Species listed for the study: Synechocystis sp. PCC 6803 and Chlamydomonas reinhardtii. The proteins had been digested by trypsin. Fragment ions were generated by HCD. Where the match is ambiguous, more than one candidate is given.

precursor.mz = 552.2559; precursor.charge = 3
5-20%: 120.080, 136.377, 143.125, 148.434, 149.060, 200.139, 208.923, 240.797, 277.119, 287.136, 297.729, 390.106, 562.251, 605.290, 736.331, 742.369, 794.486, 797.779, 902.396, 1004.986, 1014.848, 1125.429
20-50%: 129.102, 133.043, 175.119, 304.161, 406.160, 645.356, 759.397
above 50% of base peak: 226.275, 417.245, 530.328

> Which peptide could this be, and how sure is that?
AKFEEMC[+57.0215]NDLLER - very strong

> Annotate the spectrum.
ion	m/z
y1	175.119
y2	304.161
y3	417.245
y4	530.328
y5	645.356
y6	759.397
b2	200.139
b5	605.290
b6	736.331
b9	1125.429
y2-NH3	287.136
y6-NH3	742.369
y7-NH3	902.396
int(FE)	277.119
int(C[+57.0215]ND)	390.106
int(FEE)	406.160
immonium F	120.080
immonium C(cam)	133.043

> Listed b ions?
b2, b5, b6 and b9.